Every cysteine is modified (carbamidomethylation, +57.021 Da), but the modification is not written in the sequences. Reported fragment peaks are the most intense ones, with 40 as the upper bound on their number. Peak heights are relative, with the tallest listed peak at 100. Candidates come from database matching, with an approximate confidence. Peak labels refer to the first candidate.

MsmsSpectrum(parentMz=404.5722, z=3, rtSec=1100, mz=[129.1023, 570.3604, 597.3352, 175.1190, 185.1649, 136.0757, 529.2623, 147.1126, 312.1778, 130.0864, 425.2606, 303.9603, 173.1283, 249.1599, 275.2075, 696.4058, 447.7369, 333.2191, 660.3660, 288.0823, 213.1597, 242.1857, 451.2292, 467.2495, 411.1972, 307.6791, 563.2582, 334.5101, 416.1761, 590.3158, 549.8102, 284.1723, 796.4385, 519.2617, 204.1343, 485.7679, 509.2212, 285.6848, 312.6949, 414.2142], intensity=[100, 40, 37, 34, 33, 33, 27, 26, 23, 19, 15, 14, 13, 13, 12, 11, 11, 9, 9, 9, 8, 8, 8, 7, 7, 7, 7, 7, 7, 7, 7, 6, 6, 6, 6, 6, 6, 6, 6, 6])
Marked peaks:
m/z 147.1126: y1 +K
m/z 275.2075: y2 +K
m/z 570.3604: y5 +Q[Ammonia-loss]AI
m/z 285.6848: y5++
m/z 485.7679: y9++
m/z 549.8102: y10++ +K
m/z 242.1857: b2 +LK
m/z 529.2623: b5 +GDD
m/z 129.1023: y1-H2O
m/z 130.0864: y1-NH3
m/z 288.0823: internal GDD
m/z 416.1761: internal KGDD
Match: LKGDDLQ[Ammonia-loss]AIKK (70%)
Observed mass: 1210.695 Da

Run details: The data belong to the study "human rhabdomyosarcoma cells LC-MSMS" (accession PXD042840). Organism of origin: Homo sapiens. Experimental condition: run type: blank. The peptides come from proteins digested with trypsin. Spectra were acquired by HCD fragmentation; the instrument was Q Exactive HF.